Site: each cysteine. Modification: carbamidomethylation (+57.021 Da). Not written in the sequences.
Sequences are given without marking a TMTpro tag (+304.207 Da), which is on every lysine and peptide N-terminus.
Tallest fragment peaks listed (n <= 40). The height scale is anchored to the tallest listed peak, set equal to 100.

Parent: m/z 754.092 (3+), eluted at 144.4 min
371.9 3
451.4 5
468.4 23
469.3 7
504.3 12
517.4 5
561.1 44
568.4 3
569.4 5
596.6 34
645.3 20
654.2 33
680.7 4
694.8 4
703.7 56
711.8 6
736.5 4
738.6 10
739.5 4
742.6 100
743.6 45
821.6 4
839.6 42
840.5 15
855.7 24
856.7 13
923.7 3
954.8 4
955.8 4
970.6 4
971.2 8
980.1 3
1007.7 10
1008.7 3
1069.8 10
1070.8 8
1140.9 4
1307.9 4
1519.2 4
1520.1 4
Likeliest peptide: NFTATPALADVLPQTLQR [99%]
Modifications: only the fixed ones | Formula: C95[13C]7H167N25[15N]2O30 | Bonds covered: 9 of 17 | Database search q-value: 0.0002 | Measured neutral mass: 2259.254 Da
Annotated peaks:
371.9 3 y6++
451.4 5 none
468.4 23 none
469.3 7 none
504.3 12 b7++
517.4 5 y4+
561.1 44 b8++
568.4 3 none
569.4 5 none
596.6 34 b9++
645.3 20 b10-H2O++ or y5+
654.2 33 b10++
680.7 4 none
694.8 4 none
703.7 56 b11++
711.8 6 y13++
736.5 4 none
738.6 10 b4+
739.5 4 b4+ iso1
742.6 100 y6+
743.6 45 y6+ iso1
821.6 4 b5-H2O+
839.6 42 b5+
840.5 15 b5+ iso1
855.7 24 y7+
856.7 13 y7+ iso1
923.7 3 none
954.8 4 y8+
955.8 4 none
970.6 4 none
971.2 8 none
980.1 3 none
1007.7 10 b7+
1008.7 3 b7+ iso1
1069.8 10 y9+
1070.8 8 y9+ iso1
1140.9 4 y10+
1307.9 4 y12-NH3+
1519.2 4 b12+
1520.1 4 b12+ iso1

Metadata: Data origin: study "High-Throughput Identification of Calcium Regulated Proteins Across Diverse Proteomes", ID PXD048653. Organism(s): Homo sapiens. Proteome integral solubility alteration (PISA) thermal stability assays were used to find proteins whose thermostability changes with calcium, across human cell lysate, yeast lysate and mouse mitochondria. In these runs, HEK293T lysates treated with EGTA, calcium, magnesium or calcium plus magnesium were heated over a 42-62 °C gradient, and the soluble fractions were TMTpro-multiplexed and fractionated. The sample: strain: HEK293T; material: cell lysate, soluble fraction after heating; treatment: thermal gradient 42-62 °C (PISA). The peptides result from digestion with trypsin. Mass spectrometer Orbitrap Eclipse, fragmentation CID. Low-resolution MS/MS; allow 0.5 m/z on fragment masses.